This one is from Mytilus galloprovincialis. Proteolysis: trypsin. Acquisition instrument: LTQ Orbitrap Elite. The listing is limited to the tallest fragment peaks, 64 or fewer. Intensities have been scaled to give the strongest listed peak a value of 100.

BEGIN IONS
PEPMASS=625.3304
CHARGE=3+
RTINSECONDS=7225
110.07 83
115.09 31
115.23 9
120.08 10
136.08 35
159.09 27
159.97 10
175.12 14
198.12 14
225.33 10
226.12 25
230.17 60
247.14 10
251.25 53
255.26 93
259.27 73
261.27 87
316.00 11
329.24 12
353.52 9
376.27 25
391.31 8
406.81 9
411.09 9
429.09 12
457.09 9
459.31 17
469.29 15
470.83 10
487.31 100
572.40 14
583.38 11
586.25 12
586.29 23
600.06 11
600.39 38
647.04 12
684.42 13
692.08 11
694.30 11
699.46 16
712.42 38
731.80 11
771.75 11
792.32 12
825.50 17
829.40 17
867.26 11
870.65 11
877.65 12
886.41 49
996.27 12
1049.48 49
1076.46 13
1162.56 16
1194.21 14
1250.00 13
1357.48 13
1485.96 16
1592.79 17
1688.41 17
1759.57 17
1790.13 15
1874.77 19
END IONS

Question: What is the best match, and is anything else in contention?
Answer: [+42.0106]-SK[+229.1629]PQIYGGWGPEQR - 99%

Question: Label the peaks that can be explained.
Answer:
mz,ion
136.08,imm. Y
159.09,imm. W
175.12,y1+
230.17,tag ion
459.31,a2+
469.29,b2-H2O+
487.31,b2+
583.38,K[+229.1629]PQ internal
586.29,y5+
684.42,a4+
712.42,b4+
825.50,b5+
829.40,y7+
886.41,y8+
1049.48,y9+
1162.56,y10+

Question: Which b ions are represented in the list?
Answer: b2, b4 and b5.

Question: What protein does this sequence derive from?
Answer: Cystatin domain-containing protein (MGAL_10B032146, A0A8B6CUI6), residues 2 to 15.

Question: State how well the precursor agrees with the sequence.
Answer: Calculated m/z 625.3301 implies an error of +0.4 ppm.

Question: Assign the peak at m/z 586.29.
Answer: m/z 586.29 is identified as y5+, representing the last 5 residues (GPEQR), charge 1+.